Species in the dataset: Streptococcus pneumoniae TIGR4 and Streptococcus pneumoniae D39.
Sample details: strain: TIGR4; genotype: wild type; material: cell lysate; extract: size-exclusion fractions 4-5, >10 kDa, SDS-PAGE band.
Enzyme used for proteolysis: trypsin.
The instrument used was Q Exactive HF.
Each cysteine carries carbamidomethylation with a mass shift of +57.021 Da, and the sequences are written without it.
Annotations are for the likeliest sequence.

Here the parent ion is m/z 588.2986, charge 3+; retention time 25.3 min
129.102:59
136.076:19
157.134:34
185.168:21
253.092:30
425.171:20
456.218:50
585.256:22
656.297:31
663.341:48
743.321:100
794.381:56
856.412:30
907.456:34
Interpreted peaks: 456.218: y4, 585.256: y5, 656.297: y6, 743.321: y7, 856.412: y8, 663.341: b6, 794.381: b7, 907.456: b8, 129.102: y1-H2O, 253.092: internal-HD, 136.076: immonium Y
Best match: KYVSQGMILSAEHDGK
Confidence: 90%
PTMs: none
Formula: C76H123N21O25S
Precursor error: +1.1 ppm
Bond coverage: 7 of 15
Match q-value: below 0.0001
Taxon: Streptococcus pneumoniae
Observed mass: 1761.874 Da
Residues the ladder does not order: K1-G6, H13-K16